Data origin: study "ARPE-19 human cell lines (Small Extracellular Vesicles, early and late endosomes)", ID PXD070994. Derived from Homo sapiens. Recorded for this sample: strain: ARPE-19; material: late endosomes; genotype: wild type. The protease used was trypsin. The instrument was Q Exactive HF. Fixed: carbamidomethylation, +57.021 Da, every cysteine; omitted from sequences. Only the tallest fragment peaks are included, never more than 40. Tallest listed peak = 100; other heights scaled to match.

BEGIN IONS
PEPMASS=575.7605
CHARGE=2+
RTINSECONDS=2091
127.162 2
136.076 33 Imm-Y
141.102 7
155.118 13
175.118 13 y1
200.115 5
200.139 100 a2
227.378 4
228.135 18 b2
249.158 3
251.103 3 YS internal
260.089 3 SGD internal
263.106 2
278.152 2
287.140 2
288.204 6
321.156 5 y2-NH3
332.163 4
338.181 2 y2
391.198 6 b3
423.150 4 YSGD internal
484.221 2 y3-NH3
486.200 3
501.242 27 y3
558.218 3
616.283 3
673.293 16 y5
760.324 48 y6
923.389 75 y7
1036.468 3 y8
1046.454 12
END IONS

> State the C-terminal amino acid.
Arginine (R)

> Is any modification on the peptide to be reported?
Modifications to report: none.

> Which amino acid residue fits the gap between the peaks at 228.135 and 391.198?
The residue mass of tyrosine (Y) is 163.063, which matches the gap of 163.063.

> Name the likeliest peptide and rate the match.
  NLYSGDYYR | high, 99%

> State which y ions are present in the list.
y1, y2, y3, y5, y6, y7 and y8.